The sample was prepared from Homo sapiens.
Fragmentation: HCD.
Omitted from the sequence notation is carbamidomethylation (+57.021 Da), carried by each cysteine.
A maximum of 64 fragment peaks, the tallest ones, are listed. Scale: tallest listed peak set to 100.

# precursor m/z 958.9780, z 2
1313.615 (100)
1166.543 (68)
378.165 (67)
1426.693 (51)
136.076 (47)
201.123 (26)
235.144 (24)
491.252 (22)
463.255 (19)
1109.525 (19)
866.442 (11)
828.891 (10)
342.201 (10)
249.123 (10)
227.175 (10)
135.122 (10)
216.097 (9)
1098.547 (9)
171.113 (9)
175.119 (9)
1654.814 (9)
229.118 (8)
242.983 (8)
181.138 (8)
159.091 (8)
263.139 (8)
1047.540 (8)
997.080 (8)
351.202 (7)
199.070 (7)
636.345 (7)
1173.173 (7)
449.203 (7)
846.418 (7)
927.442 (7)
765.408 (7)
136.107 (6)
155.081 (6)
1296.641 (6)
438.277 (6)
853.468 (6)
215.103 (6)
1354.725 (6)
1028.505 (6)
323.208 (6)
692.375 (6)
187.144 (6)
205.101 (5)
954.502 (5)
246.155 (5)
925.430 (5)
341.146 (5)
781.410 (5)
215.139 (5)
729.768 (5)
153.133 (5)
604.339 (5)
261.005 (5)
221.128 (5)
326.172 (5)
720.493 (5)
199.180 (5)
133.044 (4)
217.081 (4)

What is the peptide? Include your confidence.
YVDILFGNETEAATFAR
Certainty: 0.99

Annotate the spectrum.
- Y immonium, 136.076
- y1, 175.119
- int. IL-CO, 199.180
- int. DI-CO, 201.123
- int. VD, 215.103
- int. TF-CO, 221.128
- int. IL, 227.175
- int. DI, 229.118
- a2, 235.144
- y2, 246.155
- int. TF, 249.123
- b2, 263.139
- int. DIL, 342.201
- b3, 378.165
- a4, 463.255
- b4, 491.252
- b5, 604.339
- y6, 636.345
- y8, 866.442
- y10, 1109.525
- y11, 1166.543
- y12, 1313.615
- y13, 1426.693
- y15, 1654.814